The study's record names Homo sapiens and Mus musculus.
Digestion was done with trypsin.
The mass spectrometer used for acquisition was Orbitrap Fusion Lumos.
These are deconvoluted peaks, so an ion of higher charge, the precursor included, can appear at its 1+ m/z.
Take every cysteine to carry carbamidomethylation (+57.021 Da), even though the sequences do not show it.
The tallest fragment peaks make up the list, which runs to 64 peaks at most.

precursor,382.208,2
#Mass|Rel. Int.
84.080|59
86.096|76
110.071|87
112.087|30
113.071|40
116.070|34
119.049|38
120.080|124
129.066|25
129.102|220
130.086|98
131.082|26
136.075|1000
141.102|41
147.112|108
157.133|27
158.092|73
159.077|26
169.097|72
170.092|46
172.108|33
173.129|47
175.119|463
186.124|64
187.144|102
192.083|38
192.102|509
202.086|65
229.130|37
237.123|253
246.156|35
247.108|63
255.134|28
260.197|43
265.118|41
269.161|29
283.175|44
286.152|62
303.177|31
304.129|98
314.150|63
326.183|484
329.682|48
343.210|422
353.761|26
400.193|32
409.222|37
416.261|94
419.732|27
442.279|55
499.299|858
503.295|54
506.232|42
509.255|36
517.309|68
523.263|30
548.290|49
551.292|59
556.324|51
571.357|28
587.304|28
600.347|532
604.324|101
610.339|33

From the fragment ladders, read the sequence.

The precursor has m/z 382.208 and charge 2+, which gives a neutral mass of 762.401 Da.

y ions read from the C-terminal end; the starting point is water plus a proton (19.018):
y1 175.119: +156.101 = R
y3 343.210: +168.091 = maybe A + P; order not shown
y4 442.279: +99.069 = V
y5 499.299: +57.020 = G
y6 600.347: +101.048 = T
Whole peptide (MH+) minus the last y ion: 163.06 = Y

Putting the steps together: YTGV(168.091 Da)R. This is not a full sequence.

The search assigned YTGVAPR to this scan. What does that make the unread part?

Gap 168.091 -> AP (168.090)
The whole peptide comes to 762.402 Da, against 762.401 measured.

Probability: 85%
Alternatives: YTGVPAR (prob. 10%)
Peak assignments for the leading candidate:
175.119: y1
343.210: y3
442.279: y4
499.299: y5
600.347: y6
265.118: b2
158.092: y1-NH3
326.183: y3-NH3
247.108: b2-H2O
304.129: b3-H2O
237.123: a2
131.082: internal-TG-CO
141.102: internal-AP-CO
159.077: internal-TG
169.097: internal-AP
112.087: Imm-R-NH3
136.075: Imm-Y